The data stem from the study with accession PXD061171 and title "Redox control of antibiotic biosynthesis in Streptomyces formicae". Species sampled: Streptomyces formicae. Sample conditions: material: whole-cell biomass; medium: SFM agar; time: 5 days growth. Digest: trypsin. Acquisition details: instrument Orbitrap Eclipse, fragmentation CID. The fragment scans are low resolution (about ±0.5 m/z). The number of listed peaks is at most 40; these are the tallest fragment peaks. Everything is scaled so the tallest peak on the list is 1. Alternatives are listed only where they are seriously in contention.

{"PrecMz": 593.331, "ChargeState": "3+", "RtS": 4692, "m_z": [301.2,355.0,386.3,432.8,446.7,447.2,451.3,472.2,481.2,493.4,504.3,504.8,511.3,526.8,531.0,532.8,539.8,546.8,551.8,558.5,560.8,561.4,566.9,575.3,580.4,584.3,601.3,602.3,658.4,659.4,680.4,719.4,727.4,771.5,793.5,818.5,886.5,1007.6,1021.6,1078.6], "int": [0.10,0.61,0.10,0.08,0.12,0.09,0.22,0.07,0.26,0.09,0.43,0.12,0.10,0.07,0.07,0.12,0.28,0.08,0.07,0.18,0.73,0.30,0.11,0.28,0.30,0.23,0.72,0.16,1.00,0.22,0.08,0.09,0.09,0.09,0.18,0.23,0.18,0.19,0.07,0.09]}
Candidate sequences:
1. TAHLSAVLVDLGPDTIR	very likely, 90%
Modified residues: none
Matched intensity: 58%
Bonds covered: 7 of 16
Protein: Xaa-Pro dipeptidyl-peptidase C-terminal domain-containing protein (KY5_7108, A0A291QKT7)
Species: Streptomyces formicae
Precursor neutral mass: 1776.971 Da
Stretches of unproven order: T1-V7, D14-R17
Fragment assignments:
504.3  y4
601.3  y5
301.2  y5++
658.4  y6
771.5  y7
386.3  y7++
886.5  y8
493.4  y9++
680.4  b7
793.5  b8
446.7  b9++
1007.6  b10
560.8  b11++
584.3  y5-NH3
551.8  b11-H2O++
580.4  b12-H2O++
602.3  y5 M+1
659.4  y6 M+1